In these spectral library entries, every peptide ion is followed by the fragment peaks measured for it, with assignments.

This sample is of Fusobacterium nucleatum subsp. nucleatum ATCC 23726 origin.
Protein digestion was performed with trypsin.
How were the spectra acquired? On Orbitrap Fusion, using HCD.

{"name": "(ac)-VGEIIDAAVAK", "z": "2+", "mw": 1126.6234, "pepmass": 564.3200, "masses": [114.091,128.106,129.102,131.117,143.117,147.112,153.102,171.112,173.431,173.468,181.097,185.165,199.108,213.160,218.150,229.080,242.151,258.109,300.156,310.141,317.220,328.152,357.179,371.194,388.259,413.244,428.218,441.242,459.295,470.264,538.304,574.322,687.409,703.402,769.484,800.490,845.477,917.533,929.530,986.554], "heights": [46,9,9,9,9,13,12,24,23,10,29,25,68,9,23,9,8,15,29,8,18,100,23,21,12,8,10,12,22,10,10,39,74,8,13,30,9,24,18,13], "assignment": ["a_1","","y_1-H2O","","","y_1","","a_2","","","b_2-H2O","","b_2","","y_2","","AAV internal","DAA internal","a_3","b_3-H2O","y_3","b_3","DAAV internal","IDAA internal","y_4","a_4","","b_4","y_5","","","y_6","y_7","","","y_8","","","y_9","y_10"]}
Confidence in the match: good

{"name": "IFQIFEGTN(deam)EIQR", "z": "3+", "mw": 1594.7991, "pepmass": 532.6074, "masses": [157.133,171.150,173.127,173.440,173.473,175.119,185.129,196.144,197.129,214.155,215.141,233.165,242.151,246.182,249.125,259.181,261.160,272.197,276.136,277.122,286.154,287.174,303.178,372.191,389.219,390.216,416.262,545.308,660.335,746.460,747.446,761.383,800.391,809.376,818.408,827.412,880.464,929.438,1076.504,1189.585], "heights": [18,16,26,91,13,34,13,13,24,33,28,79,14,24,17,33,53,24,47,23,23,51,32,13,76,20,65,75,100,15,13,21,44,13,40,16,16,30,37,15], "assignment": ["","","","","","y_1","","","","QI-CO internal","","a_2","QI internal","","","","b_2","","FQ internal","","y_2-NH3","","y_2","b_3-NH3","b_3","","y_3","y_4","y_5","","","y_6","y_7-H2O","","y_7","","","y_8-H2O","y_9-H2O","y_10-H2O"]}
Confidence in the match: firm

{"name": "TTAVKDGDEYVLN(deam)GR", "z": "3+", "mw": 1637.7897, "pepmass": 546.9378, "masses": [136.076,143.118,157.097,173.436,175.110,185.092,185.165,203.102,232.140,233.162,235.144,256.130,274.141,330.142,347.168,373.209,416.180,443.227,459.262,460.252,545.220,559.320,586.278,633.801,643.361,644.324,690.279,708.283,715.332,722.381,788.376,807.347,828.416,829.423,830.424,851.414,917.419,1023.473,1080.474,1138.491], "heights": [60,5,9,12,24,12,4,15,88,25,5,12,8,8,62,4,6,5,5,100,15,32,4,13,5,7,5,16,7,11,6,7,5,22,37,8,20,9,10,16], "assignment": ["Y immonium","","","","a_2","b_2-H2O","","b_2","y_2","","","b_3-H2O","b_3","y_3-NH3","y_3","b_4","KDGD internal","y_4-NH3","","y_4","","y_5","","y_11++","","","","","","y_6","b_8","","","","","y_7","b_9","y_9","b_10","y_10"]}
Confidence in the match: firm